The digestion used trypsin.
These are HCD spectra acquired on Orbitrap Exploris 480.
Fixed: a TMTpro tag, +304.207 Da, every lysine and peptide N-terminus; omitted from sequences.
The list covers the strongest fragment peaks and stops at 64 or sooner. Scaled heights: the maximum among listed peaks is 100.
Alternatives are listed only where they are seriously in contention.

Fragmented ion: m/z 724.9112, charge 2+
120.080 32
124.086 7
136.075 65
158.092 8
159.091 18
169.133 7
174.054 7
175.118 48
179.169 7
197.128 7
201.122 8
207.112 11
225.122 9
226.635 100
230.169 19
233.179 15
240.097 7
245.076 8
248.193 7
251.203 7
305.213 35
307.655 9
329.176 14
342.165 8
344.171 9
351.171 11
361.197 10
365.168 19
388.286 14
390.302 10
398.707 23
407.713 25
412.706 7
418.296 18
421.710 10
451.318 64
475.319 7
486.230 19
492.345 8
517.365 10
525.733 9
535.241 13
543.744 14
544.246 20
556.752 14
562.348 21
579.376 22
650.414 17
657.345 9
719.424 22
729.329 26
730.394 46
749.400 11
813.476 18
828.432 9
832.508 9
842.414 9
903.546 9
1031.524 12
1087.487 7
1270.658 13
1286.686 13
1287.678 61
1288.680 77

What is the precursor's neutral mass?
A neutral mass of 1447.808 Da follows from (m/z − 1.00728) × 2.

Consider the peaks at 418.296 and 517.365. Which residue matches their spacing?
The peaks are 99.069 apart, matching valine (V) with residue mass 99.068.

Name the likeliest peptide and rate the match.
LVSDIANAWR (99%)

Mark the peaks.
  158.092 y1-NH3
  159.091 immonium W
  175.118 y1
  305.213 cleaved tag
  344.171 y2-NH3
  361.197 y2
  390.302 a1
  418.296 b1
  517.365 b2
  719.424 b4
  730.394 y6
  832.508 b5
  903.546 b6
  1031.524 y9

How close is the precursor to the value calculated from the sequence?
By calculation the m/z is 724.9127, which means an error of -2.0 ppm.

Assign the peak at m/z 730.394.
Peak m/z 730.394 -> y6: the last 6 residues (IANAWR), charge 1+.